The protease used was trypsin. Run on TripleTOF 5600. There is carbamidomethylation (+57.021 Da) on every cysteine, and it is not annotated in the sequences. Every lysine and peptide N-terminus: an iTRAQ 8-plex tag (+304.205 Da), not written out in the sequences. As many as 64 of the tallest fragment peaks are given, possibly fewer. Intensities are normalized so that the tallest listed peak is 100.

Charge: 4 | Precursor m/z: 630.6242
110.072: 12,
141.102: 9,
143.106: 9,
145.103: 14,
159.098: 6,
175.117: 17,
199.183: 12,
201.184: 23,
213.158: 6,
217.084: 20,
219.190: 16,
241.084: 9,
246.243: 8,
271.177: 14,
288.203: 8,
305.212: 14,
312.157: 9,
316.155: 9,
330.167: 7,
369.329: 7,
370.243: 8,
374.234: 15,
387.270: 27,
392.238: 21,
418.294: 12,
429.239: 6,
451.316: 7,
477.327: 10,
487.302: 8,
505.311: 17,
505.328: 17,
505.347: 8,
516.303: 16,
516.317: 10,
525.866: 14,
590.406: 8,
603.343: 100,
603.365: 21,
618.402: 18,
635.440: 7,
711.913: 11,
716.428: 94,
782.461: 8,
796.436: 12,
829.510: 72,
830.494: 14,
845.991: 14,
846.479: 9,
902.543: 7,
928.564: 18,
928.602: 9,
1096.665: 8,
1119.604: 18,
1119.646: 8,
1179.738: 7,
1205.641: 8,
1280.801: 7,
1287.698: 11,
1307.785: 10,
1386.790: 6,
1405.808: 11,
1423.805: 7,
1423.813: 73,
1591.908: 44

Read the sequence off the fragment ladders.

Converting the precursor at m/z 630.6242 (4+) to neutral mass gives 2518.468 Da.

Stepping through the y ions from the C-terminus, beginning from water plus a proton (19.018):
y1 175.117: +156.099 = R
y2 288.203: +113.086 = L/I
y3 387.270: +99.067 = V
y4 516.317: +129.047 = E
y5 603.343: +87.026 = S
y6 716.428: +113.085 = L/I
y7 829.510: +113.082 = L/I
y8 928.564: +99.054 = V
y10 1096.665: +168.101 = a gap consistent with A + P
Last y ion to MH+: 1422.81 = a gap (residues unknown)

From a start of one proton (1.007), the b ions read from the N-terminal end:
b1 392.238: +391.231 = S with the terminal +304.21
b2 505.328: +113.090 = L/I
b3 618.402: +113.074 = L/I
b5 1179.738: +561.336 = a gap consistent with E + K(+304.21)
b7 1423.813: +244.075 = a gap consistent with D + E, or M(+15.99) + P
b9 1591.908: +168.095 = a gap consistent with A + P

That gives SLL<561.336><244.075><168.095>VLLSEVLR; these steps do not settle the rest. L is written for L/I.

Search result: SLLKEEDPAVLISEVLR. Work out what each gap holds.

- K(itraq8)E: calculated 561.343, observed 561.336
- ED: calculated 244.070, observed 244.075
- PA: calculated 168.090, observed 168.095
The peptide's calculated mass is 2518.483 Da.

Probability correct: 0.99
Peak annotations: 603.343 y5 | 716.428 y6 | 1423.813 b7 | 829.510 y7 | 1591.908 b9 | 387.270 y3 | 392.238 b1 | 928.564 y8 | 618.402 b3 | 175.117 y1 | 505.328 b2 | 305.212 intact tag | 845.991 b10²⁺ | 525.866 b4²⁺ | 271.177 y2-NH3 | 1405.808 b7-H2O | 516.317 y4 | 477.327 a2 | 1096.665 y10 | 288.203 y2 | 590.406 a3 | 370.243 y3-NH3 | 902.543 b11²⁺ | 1179.738 b5 | 330.167 internal ISE | 213.158 internal VL